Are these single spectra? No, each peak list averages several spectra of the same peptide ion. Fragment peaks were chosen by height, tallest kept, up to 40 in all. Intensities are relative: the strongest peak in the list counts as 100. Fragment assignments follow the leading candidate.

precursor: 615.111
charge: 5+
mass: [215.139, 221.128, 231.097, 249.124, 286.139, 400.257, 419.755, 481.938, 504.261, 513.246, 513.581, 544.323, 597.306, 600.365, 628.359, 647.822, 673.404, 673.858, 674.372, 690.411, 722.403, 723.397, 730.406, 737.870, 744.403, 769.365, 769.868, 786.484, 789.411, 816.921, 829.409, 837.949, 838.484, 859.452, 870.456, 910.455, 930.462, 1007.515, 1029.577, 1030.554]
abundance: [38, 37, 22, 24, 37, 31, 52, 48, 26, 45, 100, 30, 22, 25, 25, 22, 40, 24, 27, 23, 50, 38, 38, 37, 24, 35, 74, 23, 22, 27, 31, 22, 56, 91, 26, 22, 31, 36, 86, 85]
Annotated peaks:
673.404 y6
786.484 y7 +L
600.365 y11^2+
722.403 y13^2+ +PM(+15.99)
481.938 y13^3+
215.139 b2 +IT
690.411 y13-CH4SO^2+
286.139 internal-AVD
First choice: ITESEFLWQHNQDPM(+15.99)AVDKLAEGIRK
Posterior probability: 90%
Calculated monoisotopic mass: 3070.5182 Da; Intensity explained: 18%; Cleavages seen: 5 of 25; Protein match: Transaldolase B (talB, P0A870); Location: 276-301; Order not fixed by the main ion series: I1-T2, E3-D13, P14-M15, A16-K19, A21-K26

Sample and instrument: The sample analysed here came from Escherichia coli. Tandem mass spectra were obtained by HCD.